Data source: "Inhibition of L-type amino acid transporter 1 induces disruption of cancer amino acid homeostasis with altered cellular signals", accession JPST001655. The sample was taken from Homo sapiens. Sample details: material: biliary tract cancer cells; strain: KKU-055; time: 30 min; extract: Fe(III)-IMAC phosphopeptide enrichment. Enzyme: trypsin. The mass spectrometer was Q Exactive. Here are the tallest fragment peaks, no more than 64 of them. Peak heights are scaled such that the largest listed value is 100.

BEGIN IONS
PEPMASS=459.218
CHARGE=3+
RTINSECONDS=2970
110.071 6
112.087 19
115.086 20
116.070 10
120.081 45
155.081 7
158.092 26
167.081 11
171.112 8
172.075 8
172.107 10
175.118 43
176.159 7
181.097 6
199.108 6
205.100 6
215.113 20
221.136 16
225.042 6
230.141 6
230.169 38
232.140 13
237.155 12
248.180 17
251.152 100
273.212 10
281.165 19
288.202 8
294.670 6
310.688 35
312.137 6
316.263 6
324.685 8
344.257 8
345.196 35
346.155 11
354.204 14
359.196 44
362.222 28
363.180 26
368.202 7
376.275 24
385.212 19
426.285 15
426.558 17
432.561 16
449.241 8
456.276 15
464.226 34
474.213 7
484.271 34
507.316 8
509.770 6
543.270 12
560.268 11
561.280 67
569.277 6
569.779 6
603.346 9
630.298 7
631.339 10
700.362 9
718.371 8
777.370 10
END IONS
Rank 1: (tmt)-DRFS(ph)PTMGR, very high, 99%
Molecular formula: C52[13C]4H92N16[15N]O19PS | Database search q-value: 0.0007 | Protein: Eukaryotic translation initiation factor 4 gamma 2 (EIF4G2, P78344)
What each peak is:
112.087  immonium R-NH3
120.081  immonium F
158.092  y_1-NH3
171.112  PT-CO internal
175.118  y_1
181.097  PT-H2O internal
199.108  PT internal
215.113  y_2-NH3
230.169  whole tag
232.140  y_2
251.152  b_2^2
324.685  b_3^2
345.196  b_1
346.155  y_3-NH3
359.196  b_4-H3PO4^2
363.180  y_3
426.558  prec-H3PO4^3
464.226  y_4
484.271  b_2-NH3
543.270  y_5-H2O
561.280  y_5
630.298  y_6-H3PO4
631.339  b_3-NH3
777.370  y_7-H3PO4